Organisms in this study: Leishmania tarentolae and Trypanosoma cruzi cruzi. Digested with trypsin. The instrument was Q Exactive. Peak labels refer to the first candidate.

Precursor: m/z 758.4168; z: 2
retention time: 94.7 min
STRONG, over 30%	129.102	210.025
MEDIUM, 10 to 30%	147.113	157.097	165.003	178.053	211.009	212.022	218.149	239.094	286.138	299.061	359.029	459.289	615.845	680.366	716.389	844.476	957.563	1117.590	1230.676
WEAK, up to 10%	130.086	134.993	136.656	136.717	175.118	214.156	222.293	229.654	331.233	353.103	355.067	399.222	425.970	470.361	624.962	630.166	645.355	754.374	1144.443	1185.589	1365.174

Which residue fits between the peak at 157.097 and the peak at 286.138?
The difference is 129.041, which corresponds to glutamate (E), residue mass 129.043.

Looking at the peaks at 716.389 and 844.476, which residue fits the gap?
The gap comes to 128.087. The residue that fits is lysine (K), residue mass 128.095.

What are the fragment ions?
129.102 → a(2)
130.086 → y(1)-17
147.113 → y(1)
157.097 → b(2)
218.149 → y(2)
286.138 → b(3)
331.233 → y(3)
399.222 → b(4)
459.289 → y(4)
615.845 → y(11)^2+
645.355 → y(6)
680.366 → y(12)^2+
716.389 → y(7)
844.476 → y(8)
957.563 → y(9)
1117.590 → y(10)
1185.589 → b(11)
1230.676 → y(11)

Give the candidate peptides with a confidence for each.
- GVELC[Carbamidomethyl]LKAADQLAK (99%)

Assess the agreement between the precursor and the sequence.
Against the calculated m/z of 758.4136, the error is +4.2 ppm.

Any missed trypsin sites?
The number of missed sites is 1: after K7.

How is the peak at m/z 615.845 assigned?
The peak at m/z 615.845 comes from y(11)^2+, that is, the last 11 residues (LCLKAADQLAK), charge 2+.